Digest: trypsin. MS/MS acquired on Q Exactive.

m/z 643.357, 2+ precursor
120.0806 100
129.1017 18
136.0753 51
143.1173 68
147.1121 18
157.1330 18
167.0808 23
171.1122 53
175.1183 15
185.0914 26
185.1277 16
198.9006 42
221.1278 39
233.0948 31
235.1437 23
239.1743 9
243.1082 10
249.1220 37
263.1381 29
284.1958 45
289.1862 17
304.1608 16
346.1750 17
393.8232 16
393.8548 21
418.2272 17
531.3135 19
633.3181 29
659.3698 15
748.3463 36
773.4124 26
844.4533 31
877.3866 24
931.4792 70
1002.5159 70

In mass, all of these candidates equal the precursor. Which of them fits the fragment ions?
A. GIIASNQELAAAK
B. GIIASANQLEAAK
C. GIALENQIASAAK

Option B, GIIASANQLEAAK. Matched fragment ions of the b and y series: 7 for A, 11 for B and 4 for C.

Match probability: 99%
Ion assignments: 129.1017 y1-H2O, 143.1173 a2, 147.1121 y1, 157.1330 int. IA-CO, 171.1122 b2, 185.1277 int. IA, 243.1082 int. NQ, 284.1958 b3, 289.1862 y3, 418.2272 y4, 531.3135 y5, 659.3698 y6, 773.4124 y7, 844.4533 y8, 931.4792 y9, 1002.5159 y10